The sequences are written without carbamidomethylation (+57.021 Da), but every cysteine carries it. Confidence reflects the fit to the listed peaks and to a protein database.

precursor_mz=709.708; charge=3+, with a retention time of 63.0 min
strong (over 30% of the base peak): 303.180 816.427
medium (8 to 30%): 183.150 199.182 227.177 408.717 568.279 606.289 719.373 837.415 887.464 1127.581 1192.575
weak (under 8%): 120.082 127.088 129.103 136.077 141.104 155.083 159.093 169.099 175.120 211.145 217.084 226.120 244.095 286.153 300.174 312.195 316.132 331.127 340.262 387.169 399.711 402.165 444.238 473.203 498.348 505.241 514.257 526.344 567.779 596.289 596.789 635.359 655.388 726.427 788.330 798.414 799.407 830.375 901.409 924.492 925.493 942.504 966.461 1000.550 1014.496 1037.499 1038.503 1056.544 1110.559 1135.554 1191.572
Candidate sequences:
1. LLLWEASENALAPLTSDQR [confident, 99%]
Formula: C94H151N25O31
Theoretical neutral mass: 2126.1008 Da
Explained intensity: 78%
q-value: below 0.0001
Protein: Conserved oligomeric Golgi complex subunit 3 (LOC113496363, A0A7E5VSN1)
Position in protein: 13-31
Organism: Trichoplusia ni
Explained peaks:
int AP-CO: 141.104
imm(W): 159.093
int AP: 169.099
y1: 175.120
int PL-CO: 183.150
a2: 199.182
int PL: 211.145
int SE: 217.084
b2: 227.177
int EN: 244.095
y2-NH3: 286.153
int LW: 300.174
y2: 303.180
int PLT: 312.195
int WE: 316.132
int SEN: 331.127
b3: 340.262
int WEA: 387.169
y7-H2O^2: 399.711
int ASEN: 402.165
y7^2: 408.717
y8^2: 444.238
a4: 498.348
y4: 505.241
int PLTSD: 514.257
b4: 526.344
y5: 606.289
b5: 655.388
y6: 719.373
b6: 726.427
y7-H2O: 798.414
y7-NH3: 799.407
y7: 816.427
y8: 887.464
b8-H2O: 924.492
b8-H2O+i: 925.493
b8: 942.504
y9: 1000.550
b9: 1056.544
b10-NH3: 1110.559
b10: 1127.581

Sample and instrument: Sample: Trichoplusia ni. Conditions of this sample: strain: High Five cells; material: purified recombinant human UBR4/KCMF1/CALM1 complex with copurified insect proteins; extract: HisTrap affinity and size-exclusion purification. Protease for the digest: trypsin. Spectra were recorded on Orbitrap Exploris 480 using HCD fragmentation.